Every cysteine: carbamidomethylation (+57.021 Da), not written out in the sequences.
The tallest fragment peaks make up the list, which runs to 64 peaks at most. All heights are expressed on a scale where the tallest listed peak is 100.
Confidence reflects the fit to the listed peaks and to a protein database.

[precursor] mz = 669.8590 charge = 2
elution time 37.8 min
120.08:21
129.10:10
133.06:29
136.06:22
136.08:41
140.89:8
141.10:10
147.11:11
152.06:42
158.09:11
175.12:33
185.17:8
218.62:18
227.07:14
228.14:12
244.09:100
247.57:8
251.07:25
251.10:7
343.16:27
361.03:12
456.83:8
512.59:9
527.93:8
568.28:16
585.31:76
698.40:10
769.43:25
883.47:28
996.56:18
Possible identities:
* DQVLNAIPANQR (confidence 99%)
Monoisotopic mass: 1337.7052 Da
Intensity explained: 56%
Cleavages seen: 7 of 11
From protein: Fibroin heavy chain (PROFUN_12840, A0A2P6N6K5)
Protein's organism: Planoprotostelium fungivorum
Measured neutral mass: 1337.703 Da
Residues the ladder does not order: D1-Q2, P8-Q11
Identified fragments: b2 = 244.09, y5 = 585.31, y1 = 175.12, y8 = 883.47, b3 = 343.16, y7 = 769.43, y9 = 996.56, y5-NH3 = 568.28, b2-NH3 = 227.07, int. QV = 228.14, y1-NH3 = 158.09, y6 = 698.40

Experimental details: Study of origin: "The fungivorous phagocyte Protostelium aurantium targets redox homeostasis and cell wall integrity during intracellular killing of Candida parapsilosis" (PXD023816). The study covers Lodderomyces parapsilosis and Planoprotostelium fungivorum. Amoebae sonicated; granule-enriched pellet extracted with 2% acetic acid, concentrated (10 kDa filter), reduced, alkylated, precipitated, trypsin/LysC digested; nano-LC (Acclaim PepMap C18, 50 cm) on Q Exactive HF, positive mode, data-dependent Top15 HCD. Enzyme: trypsin. Spectra were acquired on Q Exactive HF.